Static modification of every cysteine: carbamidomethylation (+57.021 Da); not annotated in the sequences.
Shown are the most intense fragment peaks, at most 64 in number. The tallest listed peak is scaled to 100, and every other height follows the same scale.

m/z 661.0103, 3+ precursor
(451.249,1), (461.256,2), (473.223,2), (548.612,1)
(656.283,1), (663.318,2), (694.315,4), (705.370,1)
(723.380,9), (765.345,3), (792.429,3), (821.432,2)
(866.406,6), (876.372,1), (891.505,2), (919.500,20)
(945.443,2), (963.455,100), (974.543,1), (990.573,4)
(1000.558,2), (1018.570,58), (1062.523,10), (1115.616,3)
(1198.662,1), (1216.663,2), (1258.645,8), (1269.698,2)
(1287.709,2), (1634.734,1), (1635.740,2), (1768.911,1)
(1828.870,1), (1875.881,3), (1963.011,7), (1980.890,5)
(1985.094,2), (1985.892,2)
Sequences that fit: {"GK[Lactyl]HGGTIPVVPTAEFQDR": "40%"}
Ions assigned:
(451.249,1) [b9-H2O^2], (461.256,2) [?], (473.223,2) [y8-H2O^2], (548.612,1) [?]
(656.283,1) [?], (663.318,2) [?], (694.315,4) [y5], (705.370,1) [b7-H2O]
(723.380,9) [b7], (765.345,3) [?], (792.429,3) [?], (821.432,2) [?]
(866.406,6) [y7], (876.372,1) [?], (891.505,2) [a9], (919.500,20) [b9]
(945.443,2) [y8-H2O], (963.455,100) [y8], (974.543,1) [?], (990.573,4) [a10]
(1000.558,2) [b10-H2O], (1018.570,58) [b10], (1062.523,10) [y9], (1115.616,3) [b11]
(1198.662,1) [b12-H2O], (1216.663,2) [b12], (1258.645,8) [y11], (1269.698,2) [b13-H2O]
(1287.709,2) [b13], (1634.734,1) [?], (1635.740,2) [?], (1768.911,1) [?]
(1828.870,1) [?], (1875.881,3) [?], (1963.011,7) [?], (1980.890,5) [?]
(1985.094,2) [?], (1985.892,2) [?]

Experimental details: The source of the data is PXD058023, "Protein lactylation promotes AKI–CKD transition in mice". Source species: Mus musculus. Sample conditions: material: kidney. The peptides result from digestion with trypsin. Spectra from timsTOF Pro. Charge deconvolution was applied to those fragments whose charge was readable.